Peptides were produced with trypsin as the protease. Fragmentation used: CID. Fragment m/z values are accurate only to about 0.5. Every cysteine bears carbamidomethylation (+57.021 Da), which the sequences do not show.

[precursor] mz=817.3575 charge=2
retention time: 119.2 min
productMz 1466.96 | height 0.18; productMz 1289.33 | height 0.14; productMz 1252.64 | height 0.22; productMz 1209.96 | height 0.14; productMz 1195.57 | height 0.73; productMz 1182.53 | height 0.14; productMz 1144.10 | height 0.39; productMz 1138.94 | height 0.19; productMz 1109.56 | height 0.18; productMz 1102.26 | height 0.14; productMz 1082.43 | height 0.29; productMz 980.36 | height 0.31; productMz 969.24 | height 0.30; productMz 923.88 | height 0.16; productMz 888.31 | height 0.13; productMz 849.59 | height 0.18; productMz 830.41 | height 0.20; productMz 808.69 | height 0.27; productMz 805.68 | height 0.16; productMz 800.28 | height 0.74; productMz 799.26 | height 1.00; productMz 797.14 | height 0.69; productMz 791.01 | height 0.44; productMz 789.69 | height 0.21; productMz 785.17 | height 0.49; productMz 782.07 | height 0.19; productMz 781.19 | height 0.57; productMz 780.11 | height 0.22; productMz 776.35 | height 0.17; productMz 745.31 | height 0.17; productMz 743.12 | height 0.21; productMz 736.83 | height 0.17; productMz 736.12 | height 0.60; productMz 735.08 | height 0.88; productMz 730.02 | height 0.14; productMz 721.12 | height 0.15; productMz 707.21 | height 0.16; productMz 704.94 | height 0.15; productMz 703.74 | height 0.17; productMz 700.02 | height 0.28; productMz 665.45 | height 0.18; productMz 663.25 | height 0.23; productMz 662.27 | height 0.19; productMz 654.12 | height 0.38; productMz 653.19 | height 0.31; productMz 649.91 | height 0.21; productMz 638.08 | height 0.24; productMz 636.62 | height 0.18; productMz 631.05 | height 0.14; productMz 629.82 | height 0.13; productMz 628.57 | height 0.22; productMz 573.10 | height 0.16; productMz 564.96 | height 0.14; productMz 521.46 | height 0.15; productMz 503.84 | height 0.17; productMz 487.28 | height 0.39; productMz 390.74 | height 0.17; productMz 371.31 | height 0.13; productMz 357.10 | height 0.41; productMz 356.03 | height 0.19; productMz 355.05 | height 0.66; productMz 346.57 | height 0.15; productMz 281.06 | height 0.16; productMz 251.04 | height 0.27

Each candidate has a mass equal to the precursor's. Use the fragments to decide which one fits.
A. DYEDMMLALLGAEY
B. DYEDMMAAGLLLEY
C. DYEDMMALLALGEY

Pick A, DYEDMMLALLGAEY. Compare the matched b and y ions: 10 for A, 6 for B and 7 for C.

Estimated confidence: 99%
Ion assignments: 665.45 = y6; 849.59 = y8; 980.36 = y9; 654.12 = b5; 785.17 = b6; 969.24 = b8; 1082.43 = b9; 1195.57 = b10; 1252.64 = b11; 251.04 = a2